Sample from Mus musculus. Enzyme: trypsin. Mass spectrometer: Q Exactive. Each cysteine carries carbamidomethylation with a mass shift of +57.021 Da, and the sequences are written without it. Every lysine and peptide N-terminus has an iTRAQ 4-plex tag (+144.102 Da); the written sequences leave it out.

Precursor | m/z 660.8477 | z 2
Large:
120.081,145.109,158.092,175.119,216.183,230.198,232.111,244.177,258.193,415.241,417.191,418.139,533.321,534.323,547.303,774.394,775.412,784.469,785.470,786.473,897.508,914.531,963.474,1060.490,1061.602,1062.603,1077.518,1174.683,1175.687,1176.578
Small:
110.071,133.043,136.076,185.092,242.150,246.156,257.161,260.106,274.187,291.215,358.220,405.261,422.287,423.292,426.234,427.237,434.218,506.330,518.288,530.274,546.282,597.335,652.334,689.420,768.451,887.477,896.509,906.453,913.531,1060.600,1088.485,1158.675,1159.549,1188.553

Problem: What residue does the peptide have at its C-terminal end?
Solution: Arginine, written R.

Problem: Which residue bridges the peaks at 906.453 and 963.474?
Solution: That is a gap of 57.021, so it matches glycine (G) (residue mass 57.021).

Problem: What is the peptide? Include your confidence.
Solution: VNGMDILCVR (99%)

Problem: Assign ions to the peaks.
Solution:
145.109  cleaved tag
1077.518  y9
175.119  y1
963.474  y8
774.394  b6
775.412  y6
216.183  a1
1060.490  y9-NH3
417.191  y3-NH3
244.177  b1
415.241  b3
418.139  int(NGMD)
158.092  y1-NH3
547.303  y4
434.218  y3
546.282  b4
274.187  y2
906.453  y7
133.043  immonium C(cam)
257.161  y2-NH3
887.477  b7
652.334  parent-NH3²⁺
518.288  a4
358.220  b2
530.274  y4-NH3

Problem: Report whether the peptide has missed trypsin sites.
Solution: It has none.